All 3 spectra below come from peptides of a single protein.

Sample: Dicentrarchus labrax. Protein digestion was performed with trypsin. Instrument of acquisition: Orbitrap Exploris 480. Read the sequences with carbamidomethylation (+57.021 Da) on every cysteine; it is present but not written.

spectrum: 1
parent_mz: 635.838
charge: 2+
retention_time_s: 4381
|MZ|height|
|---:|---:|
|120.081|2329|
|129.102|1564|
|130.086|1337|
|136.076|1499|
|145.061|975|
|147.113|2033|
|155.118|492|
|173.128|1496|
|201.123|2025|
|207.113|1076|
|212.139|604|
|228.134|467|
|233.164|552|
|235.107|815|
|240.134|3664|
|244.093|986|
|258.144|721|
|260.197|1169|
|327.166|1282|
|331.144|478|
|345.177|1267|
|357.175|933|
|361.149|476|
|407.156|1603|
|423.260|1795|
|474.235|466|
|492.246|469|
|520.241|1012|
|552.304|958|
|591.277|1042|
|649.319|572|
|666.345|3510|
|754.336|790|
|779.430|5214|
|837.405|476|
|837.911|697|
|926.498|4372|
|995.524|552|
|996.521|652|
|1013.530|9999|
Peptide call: GSISFINEYIK [0.99]
Labelled peaks:
147.11 → y1
260.20 → y2
423.26 → y3
552.30 → y4
666.35 → y5
779.43 → y6
926.50 → y7
1013.53 → y8
145.06 → b2
258.14 → b3
345.18 → b4
492.25 → b5
129.10 → y1-18
130.09 → y1-17
649.32 → y5-17
995.52 → y8-18
240.13 → b3-18
327.17 → b4-18
474.24 → b5-18
173.13 → SI-28 internal
201.12 → SI internal
207.11 → SF-28 internal
228.13 → IN internal
235.11 → SF internal
244.09 → NE internal
357.18 → INE internal
407.16 → NEY internal
520.24 → INEY internal
120.08 → immonium F
136.08 → immonium Y
996.52 → y8-18 13C

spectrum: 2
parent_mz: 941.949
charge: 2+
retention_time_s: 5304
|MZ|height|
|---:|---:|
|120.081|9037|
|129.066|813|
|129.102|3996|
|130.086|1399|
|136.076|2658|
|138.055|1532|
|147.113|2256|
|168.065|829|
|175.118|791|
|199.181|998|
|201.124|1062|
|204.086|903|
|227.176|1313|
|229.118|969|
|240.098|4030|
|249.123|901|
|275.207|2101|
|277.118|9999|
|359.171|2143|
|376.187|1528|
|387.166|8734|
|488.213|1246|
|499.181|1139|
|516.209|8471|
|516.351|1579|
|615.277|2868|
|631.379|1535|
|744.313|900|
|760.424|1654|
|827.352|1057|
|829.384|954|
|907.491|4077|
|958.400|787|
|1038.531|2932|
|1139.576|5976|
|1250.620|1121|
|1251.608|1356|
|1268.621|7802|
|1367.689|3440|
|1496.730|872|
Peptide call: [Gln->pyro-Glu]-QQFEVETMFEDQIKK [0.99]
Labelled peaks:
147.11 → y1
275.21 → y2
516.35 → y4
631.38 → y5
760.42 → y6
907.49 → y7
1038.53 → y8
1139.58 → y9
1268.62 → y10
1367.69 → y11
1496.73 → y12
240.10 → b2
387.17 → b3
516.21 → b4
615.28 → b5
744.31 → b6
129.10 → y1-18
130.09 → y1-17
1250.62 → y10-18
499.18 → b4-17
827.35 → b7-18
958.40 → b8-18
359.17 → a3
488.21 → a4
201.12 → EV-28 internal
229.12 → EV internal
249.12 → FE-28 internal
277.12 → FE internal
376.19 → FEV internal
120.08 → immonium F

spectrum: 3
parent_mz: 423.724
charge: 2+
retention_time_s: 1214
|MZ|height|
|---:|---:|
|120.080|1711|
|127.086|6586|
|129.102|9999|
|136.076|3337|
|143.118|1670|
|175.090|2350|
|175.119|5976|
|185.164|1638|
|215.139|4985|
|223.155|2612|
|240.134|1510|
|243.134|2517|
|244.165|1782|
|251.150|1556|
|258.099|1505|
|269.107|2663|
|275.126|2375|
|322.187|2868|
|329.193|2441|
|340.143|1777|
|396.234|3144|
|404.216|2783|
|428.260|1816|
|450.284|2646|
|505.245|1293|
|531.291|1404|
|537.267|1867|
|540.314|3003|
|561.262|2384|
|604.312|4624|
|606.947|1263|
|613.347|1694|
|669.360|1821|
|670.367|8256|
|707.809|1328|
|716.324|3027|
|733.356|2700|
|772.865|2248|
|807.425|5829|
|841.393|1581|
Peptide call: LEVNM[Oxidation]PK [0.99]
Labelled peaks:
244.17 → y2
505.25 → y4
604.31 → y5
733.36 → y6
243.13 → b2
129.10 → y1-18
540.31 → y5-64
669.36 → y6-64
716.32 → y6-17
215.14 → a2

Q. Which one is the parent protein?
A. Serpin peptidase inhibitor, clade A (alpha-1 antiproteinase, antitrypsin), member 10b (serpina10b, A0A8C4EM21).

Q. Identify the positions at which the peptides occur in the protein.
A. QQFEVETMFEDQIKK (155-169), GSISFINEYIK (185-195), LEVNMPK (318-324).

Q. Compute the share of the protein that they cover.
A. Out of 428 residues, 33; that is 8%.